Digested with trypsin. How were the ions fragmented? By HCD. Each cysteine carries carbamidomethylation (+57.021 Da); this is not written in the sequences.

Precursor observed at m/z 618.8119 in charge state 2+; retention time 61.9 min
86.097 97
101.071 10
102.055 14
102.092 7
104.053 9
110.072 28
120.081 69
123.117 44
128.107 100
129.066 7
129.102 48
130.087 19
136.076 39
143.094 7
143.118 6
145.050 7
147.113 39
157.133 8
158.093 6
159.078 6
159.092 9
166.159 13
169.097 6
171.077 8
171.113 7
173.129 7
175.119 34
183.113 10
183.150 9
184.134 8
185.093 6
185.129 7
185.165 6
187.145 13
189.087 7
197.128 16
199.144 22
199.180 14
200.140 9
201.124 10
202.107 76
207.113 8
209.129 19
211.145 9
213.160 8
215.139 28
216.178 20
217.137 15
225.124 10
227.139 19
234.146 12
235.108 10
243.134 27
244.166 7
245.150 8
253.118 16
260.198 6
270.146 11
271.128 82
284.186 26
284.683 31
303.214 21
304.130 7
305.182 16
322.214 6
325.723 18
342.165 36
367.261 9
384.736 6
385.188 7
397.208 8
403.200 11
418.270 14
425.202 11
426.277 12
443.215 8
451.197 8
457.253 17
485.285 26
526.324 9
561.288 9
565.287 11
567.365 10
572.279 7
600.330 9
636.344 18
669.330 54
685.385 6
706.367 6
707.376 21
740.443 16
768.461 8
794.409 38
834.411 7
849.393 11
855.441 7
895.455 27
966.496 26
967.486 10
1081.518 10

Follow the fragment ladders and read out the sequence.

The precursor ion (m/z 618.8119, charge 2+) has a neutral mass of 1235.609 Da.

y series (read from the C-terminus; start 19.018, water plus a proton):
y1 147.113: +128.095 = K
y2 234.146: +87.033 = S
y3 305.182: +71.036 = A
y4 418.270: +113.088 = L/I
y6 636.344: +218.074 = a gap (could be A + M(+15.99), or M + S, in either order)
y7 707.376: +71.032 = A
y8 794.409: +87.033 = S
y9 895.455: +101.046 = T
y10 966.496: +71.041 = A
y11 1081.518: +115.022 = D
Last y -> MH+ (whole peptide): 155.10 = L/I with the terminal +42.01

b ions in order from the N-terminus, measured from a proton (1.007):
b 271.128: +270.121 = an unassigned stretch
b 342.165: +71.037 = A
b 443.215: +101.050 = T

That gives (+42.01)-LDATSA<218.074>LASK; these steps do not settle the rest. Mass does not tell L from I, so L stands for either.

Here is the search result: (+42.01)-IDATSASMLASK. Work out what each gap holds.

The gap of 218.074 is SM, calculated 218.073.
Its calculated mass is 1235.607 Da, and the precursor gives 1235.609.

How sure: 90%
Annotation:
* 86.097 = Imm-L/I
* 104.053 = Imm-M
* 128.107 = a1
* 129.102 = y1-H2O
* 130.087 = y1-NH3
* 147.113 = y1
* 234.146 = y2
* 243.134 = a2
* 253.118 = b2-H2O
* 271.128 = b2
* 305.182 = y3
* 342.165 = b3
* 403.200 = internal ASML
* 418.270 = y4
* 425.202 = b4-H2O
* 443.215 = b4
* 636.344 = y6
* 707.376 = y7
* 794.409 = y8
* 895.455 = y9
* 966.496 = y10
* 1081.518 = y11